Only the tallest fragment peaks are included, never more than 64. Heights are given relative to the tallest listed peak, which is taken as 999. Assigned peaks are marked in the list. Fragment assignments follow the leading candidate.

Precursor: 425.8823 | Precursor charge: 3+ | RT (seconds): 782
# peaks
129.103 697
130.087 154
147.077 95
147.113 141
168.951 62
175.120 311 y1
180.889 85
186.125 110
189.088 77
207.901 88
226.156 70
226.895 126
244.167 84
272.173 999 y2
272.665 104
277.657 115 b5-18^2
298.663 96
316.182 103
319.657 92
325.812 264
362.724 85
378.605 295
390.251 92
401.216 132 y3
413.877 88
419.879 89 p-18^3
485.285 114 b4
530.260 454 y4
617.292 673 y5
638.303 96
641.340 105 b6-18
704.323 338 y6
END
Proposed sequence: RKEASSSEEPR - firm, 99%
Modifications: none
Elemental formula: C50H86N18O21
Calculated monoisotopic mass: 1274.6215 Da
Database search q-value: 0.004
Protein match: NK-tumor recognition protein (NKTR, P30414)
Position in protein: 239-249
Species: Homo sapiens

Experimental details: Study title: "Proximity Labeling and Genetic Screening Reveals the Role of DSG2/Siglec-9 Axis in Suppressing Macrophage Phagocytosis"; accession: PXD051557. Species sampled: Homo sapiens. Protein cleavage by trypsin. Acquired on Q Exactive with HCD.